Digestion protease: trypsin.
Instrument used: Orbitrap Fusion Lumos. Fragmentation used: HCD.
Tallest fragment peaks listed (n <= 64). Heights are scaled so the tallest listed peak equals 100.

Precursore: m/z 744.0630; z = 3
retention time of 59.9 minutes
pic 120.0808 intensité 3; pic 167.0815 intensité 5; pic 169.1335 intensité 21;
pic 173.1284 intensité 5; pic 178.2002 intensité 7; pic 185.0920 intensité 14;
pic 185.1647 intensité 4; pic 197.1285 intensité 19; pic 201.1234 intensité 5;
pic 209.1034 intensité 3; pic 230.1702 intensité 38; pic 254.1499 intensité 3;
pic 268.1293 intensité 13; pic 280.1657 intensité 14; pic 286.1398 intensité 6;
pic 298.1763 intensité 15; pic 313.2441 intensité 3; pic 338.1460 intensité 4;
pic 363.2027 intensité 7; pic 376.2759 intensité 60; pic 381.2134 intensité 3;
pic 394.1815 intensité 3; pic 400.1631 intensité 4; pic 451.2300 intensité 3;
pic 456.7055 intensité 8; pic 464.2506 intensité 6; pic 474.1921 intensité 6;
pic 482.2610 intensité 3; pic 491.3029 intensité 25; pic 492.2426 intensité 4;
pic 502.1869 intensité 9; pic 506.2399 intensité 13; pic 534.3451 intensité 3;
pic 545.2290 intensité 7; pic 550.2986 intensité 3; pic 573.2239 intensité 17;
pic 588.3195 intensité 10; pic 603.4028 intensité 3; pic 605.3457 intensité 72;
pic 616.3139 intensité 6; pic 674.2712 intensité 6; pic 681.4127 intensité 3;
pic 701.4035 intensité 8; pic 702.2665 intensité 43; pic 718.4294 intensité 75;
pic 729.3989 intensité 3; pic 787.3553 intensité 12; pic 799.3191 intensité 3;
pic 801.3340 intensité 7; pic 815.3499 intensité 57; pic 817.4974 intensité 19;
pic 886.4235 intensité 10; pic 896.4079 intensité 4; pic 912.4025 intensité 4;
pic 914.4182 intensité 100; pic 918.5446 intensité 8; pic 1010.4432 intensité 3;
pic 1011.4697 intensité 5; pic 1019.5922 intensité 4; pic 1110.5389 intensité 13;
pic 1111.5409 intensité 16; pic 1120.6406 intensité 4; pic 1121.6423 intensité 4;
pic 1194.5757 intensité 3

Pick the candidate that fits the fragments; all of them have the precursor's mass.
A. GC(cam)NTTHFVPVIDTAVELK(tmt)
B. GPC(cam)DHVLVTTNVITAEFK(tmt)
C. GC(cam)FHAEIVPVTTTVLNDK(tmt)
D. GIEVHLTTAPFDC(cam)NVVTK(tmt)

Candidate C: GC(cam)FHAEIVPVTTTVLNDK(tmt). How many b and y ions does each candidate match? 1 for A, 2 for B, 16 for C and 1 for D.

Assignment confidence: 99%
Peak labels: imm(F) 120.0808 | internal-VP-CO 169.1335 | internal-VT-CO 173.1284 | internal-VP 197.1285 | internal-VT 201.1234 | internal-HA 209.1034 | whole tag 230.1702 | internal-PVT-H2O 280.1657 | internal-PVT 298.1763 | internal-HAE 338.1460 | y1+ 376.2759 | internal-HAEI 451.2300 | a4+ 474.1921 | y2+ 491.3029 | b4+ 502.1869 | b9++ 506.2399 | a5+ 545.2290 | b5+ 573.2239 | y3-NH3+ 588.3195 | y3+ 605.3457 | a6+ 674.2712 | y4-NH3+ 701.4035 | b6+ 702.2665 | y4+ 718.4294 | a7+ 787.3553 | b7+ 815.3499 | y5+ 817.4974 | a8+ 886.4235 | b8-H2O+ 896.4079 | b8+ 914.4182 | y6+ 918.5446 | b9+ 1011.4697 | y7+ 1019.5922 | b10+ 1110.5389 | b10+ isotope 1111.5409 | y8+ 1120.6406 | y8+ isotope 1121.6423